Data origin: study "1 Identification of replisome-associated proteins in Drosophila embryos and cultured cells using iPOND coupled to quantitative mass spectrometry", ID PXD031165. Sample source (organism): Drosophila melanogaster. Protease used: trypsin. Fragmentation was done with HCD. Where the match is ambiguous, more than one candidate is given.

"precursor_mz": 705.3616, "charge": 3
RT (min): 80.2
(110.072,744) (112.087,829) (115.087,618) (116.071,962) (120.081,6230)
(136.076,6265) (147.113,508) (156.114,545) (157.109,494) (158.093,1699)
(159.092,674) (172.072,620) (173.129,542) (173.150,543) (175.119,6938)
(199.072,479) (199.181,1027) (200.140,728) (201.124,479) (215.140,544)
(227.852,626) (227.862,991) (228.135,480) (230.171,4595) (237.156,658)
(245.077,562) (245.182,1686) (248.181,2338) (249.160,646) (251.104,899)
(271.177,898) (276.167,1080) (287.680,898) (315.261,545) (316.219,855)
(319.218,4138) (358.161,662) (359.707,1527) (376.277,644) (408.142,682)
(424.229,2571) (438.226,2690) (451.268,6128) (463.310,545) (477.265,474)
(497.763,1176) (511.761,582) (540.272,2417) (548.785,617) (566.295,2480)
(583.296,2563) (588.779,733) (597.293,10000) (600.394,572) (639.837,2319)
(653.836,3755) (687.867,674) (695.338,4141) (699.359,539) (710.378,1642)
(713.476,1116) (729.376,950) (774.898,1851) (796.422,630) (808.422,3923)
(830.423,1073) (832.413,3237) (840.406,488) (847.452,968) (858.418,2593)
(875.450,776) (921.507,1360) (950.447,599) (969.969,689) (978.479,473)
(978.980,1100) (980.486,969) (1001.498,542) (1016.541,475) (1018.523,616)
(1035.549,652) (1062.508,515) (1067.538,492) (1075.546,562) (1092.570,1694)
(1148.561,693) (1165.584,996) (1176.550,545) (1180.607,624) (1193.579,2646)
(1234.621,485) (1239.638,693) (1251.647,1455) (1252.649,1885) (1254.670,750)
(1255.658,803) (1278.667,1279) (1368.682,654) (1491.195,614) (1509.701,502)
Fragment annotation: 175.12: y1; 451.27: y3; 566.30: y4; 695.34: y5; 808.42: y6; 921.51: y7; 1035.55: y8; 1092.57: y9; 1239.64: y10; 1368.68: y11; 237.16: b2++; 875.45: b6; 438.23: b6++; 511.76: b7++; 540.27: b8++; 1193.58: b9; 597.29: b9++; 653.84: b10++; 710.38: b11++; 774.90: b12++; 832.41: b13++; 157.11: y1-H2O; 158.09: y1-NH3; 271.18: y2-NH3; 1018.52: y8-NH3; 1075.55: y9-NH3; 729.38: b5-NH3; 858.42: b6-NH3; 1062.51: b8-NH3; 1176.55: b9-NH3; 588.78: b9-NH3++; 847.45: a6; 1165.58: a9; 699.36: precursor-H2O+++; 172.07: int. GN; 200.14: int. NL-CO; 228.14: int. NL; 245.08: int. ED; 358.16: int. IED; 408.14: int. EDY; 112.09: imm. R-NH3; 120.08: imm. F; 136.08: imm. Y; 230.17: intact tag
Peptide candidates:
* [TMT6plex]-SREGSEFGNLIEDYIR: 99%
Chemical formula: C89[13C]4H145N24[15N]O31; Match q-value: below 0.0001; Species: Drosophila melanogaster; Precursor neutral mass: 2113.063 Da; Order taken from the database: S1-R2, E3-S5, Y14-I15